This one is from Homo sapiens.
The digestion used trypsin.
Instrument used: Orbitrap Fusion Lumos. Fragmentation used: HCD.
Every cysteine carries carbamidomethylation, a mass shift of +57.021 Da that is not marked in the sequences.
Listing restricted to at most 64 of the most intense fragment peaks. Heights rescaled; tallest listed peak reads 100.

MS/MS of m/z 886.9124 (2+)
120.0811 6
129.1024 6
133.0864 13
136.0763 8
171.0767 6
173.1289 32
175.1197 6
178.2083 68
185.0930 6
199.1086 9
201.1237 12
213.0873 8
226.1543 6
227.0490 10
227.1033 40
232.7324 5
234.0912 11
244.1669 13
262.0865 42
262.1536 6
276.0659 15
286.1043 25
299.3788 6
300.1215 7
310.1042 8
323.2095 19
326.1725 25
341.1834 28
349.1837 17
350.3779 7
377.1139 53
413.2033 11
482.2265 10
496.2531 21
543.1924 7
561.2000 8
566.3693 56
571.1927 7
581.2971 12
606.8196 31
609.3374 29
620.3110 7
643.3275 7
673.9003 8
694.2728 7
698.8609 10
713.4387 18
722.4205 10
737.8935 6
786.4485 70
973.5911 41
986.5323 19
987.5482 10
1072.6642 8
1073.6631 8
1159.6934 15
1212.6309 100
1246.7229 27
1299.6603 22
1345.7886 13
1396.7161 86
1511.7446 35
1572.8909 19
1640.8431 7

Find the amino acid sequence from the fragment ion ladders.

A precursor at m/z 886.9124 with charge 2+ means a neutral mass of 1771.810 Da.

The y ions, taken from the C-terminus, build up from water plus a proton (19.018):
y1 175.1197: +156.1019 = R
y2 262.1536: +87.0339 = S
y3 349.1837: +87.0301 = S
y4 496.2531: +147.0694 = F
y5 609.3374: +113.0843 = L/I
y6 722.4205: +113.0831 = L/I
y8 986.5323: +264.1118 = perhaps T + Y (order unknown)
y10 1212.6309: +226.0986 = perhaps E + P (order unknown)
y11 1299.6603: +87.0294 = S
y12 1396.7161: +97.0558 = P
y13 1511.7446: +115.0285 = D
Difference between MH+ and the last y ion: 261.07 = perhaps C(+57.02) + T, or M(+15.99) + N (order unknown)

b series from the N-terminal end, starting value H+ (1.007):
b2 262.0865: +261.0792 = perhaps C(+57.02) + T, or M(+15.99) + N (order unknown)
b3 377.1139: +115.0274 = D
b5 561.2000: +184.0861 = perhaps P + S (order unknown)

Reading, N- to C-terminus: (261.0792 Da)DPS(226.0986 Da)(264.1118 Da)LLFSSR (unresolved stretches are given as masses). Read L as L or I.

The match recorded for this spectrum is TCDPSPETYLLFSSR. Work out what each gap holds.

261.0792 = TC[Carbamidomethyl] (calculated 261.078)
226.0986 = PE (calculated 226.095)
264.1118 = TY (calculated 264.111)
Its calculated mass is 1771.809 Da, and the precursor gives 1771.810.

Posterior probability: 99%
Assignments:
175.1197,y1
262.1536,y2
349.1837,y3
496.2531,y4
609.3374,y5
722.4205,y6
986.5323,y8
1212.6309,y10
606.8196,y10++
1299.6603,y11
1396.7161,y12
698.8609,y12++
1511.7446,y13
262.0865,b2
377.1139,b3
561.2000,b5
543.1924,b5-H2O
234.0912,a2
185.0930,internal-PS
199.1086,internal-PE-CO
213.0873,internal-DP
227.1033,internal-PE
276.0659,internal-CD
300.1215,internal-DPS
120.0811,F immonium
136.0763,Y immonium